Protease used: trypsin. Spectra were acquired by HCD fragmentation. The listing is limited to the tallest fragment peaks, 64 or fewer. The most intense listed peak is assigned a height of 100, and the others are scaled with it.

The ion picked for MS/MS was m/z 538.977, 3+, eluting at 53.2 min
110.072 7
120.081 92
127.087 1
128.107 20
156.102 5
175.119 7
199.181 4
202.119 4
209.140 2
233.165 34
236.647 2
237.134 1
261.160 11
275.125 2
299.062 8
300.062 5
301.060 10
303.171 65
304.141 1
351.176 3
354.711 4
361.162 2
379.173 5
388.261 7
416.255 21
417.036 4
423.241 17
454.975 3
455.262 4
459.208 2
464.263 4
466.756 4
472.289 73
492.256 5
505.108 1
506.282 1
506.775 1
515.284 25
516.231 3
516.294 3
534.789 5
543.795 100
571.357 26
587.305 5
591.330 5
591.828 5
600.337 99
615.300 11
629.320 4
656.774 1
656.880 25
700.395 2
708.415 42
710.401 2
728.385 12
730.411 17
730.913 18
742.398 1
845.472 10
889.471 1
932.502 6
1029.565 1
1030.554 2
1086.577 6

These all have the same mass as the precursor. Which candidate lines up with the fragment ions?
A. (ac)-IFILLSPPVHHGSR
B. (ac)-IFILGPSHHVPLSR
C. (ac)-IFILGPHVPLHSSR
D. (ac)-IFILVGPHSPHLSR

(ac)-IFILGPSHHVPLSR, listed as B. Compare the matched b and y ions: 9 for A, 20 for B, 13 for C and 9 for D.

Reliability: near certain, 99%
Assigned peaks:
110.072 imm H
120.081 imm F
128.107 a_1
156.102 b_1
175.119 y_1
209.140 internal HV-CO
233.165 internal FI-CO
236.647 y_4²⁺
237.134 internal HV
261.160 internal FI
275.125 internal HH
303.171 b_2
354.711 y_6²⁺
379.173 internal GPSH
388.261 a_3
416.255 b_3
423.241 y_7²⁺
455.262 y_4-NH3
459.208 internal PSHH
466.756 y_8²⁺
472.289 y_4
506.282 y_9-H2O²⁺
506.775 y_9-NH3²⁺
515.284 y_9²⁺
534.789 y_10-H2O²⁺
543.795 y_10²⁺
571.357 y_5
591.330 y_11-H2O²⁺
591.828 y_11-NH3²⁺
600.337 y_11²⁺
656.880 y_12²⁺
708.415 y_6
730.411 y_13²⁺
730.913 y_13²⁺ M+1
845.472 y_7
932.502 y_8
1029.565 y_9
1086.577 y_10